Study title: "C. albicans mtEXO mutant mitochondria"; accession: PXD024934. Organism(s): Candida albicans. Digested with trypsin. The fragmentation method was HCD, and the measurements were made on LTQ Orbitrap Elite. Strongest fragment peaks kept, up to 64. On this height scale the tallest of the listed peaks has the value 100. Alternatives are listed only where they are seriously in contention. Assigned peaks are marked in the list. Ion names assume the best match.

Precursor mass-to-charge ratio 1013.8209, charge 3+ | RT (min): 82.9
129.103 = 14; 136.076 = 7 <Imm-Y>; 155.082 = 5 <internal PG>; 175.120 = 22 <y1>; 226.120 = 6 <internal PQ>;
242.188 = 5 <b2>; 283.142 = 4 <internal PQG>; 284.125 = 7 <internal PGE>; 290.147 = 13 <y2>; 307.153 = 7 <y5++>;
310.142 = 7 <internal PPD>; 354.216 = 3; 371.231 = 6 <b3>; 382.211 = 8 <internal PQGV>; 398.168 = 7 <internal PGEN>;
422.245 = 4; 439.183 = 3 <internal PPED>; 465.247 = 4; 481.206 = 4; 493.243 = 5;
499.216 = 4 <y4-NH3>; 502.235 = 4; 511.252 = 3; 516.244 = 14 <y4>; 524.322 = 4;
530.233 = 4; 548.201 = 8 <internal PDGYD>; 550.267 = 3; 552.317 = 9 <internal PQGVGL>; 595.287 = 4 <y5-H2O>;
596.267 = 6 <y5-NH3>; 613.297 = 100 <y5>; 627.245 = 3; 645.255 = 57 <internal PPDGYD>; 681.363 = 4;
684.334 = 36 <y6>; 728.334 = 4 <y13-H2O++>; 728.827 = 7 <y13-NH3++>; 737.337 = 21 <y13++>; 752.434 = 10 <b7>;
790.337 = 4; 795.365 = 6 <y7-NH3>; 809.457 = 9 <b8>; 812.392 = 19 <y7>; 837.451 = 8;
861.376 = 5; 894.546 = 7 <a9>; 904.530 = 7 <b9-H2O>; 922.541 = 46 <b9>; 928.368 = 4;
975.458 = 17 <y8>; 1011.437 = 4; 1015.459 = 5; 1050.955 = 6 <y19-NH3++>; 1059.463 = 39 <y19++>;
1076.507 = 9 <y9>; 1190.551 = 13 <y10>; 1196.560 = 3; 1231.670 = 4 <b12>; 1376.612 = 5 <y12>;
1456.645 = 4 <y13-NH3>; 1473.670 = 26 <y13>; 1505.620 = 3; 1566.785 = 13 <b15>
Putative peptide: LKEPQGVGLPPDGYDPGENTYQAPPEDR [99%]
Mods: none | Chemical formula: C133H199N35O47 | Precursor error: +5.0 ppm | Matched intensity: 87% | Cleavages seen: 17 of 27 | Protein match: Aconitate hydratase, mitochondrial (ACO1, P82611) | Protein positions: 522-549 | Species: Candida albicans | Neutral mass: 3038.441 Da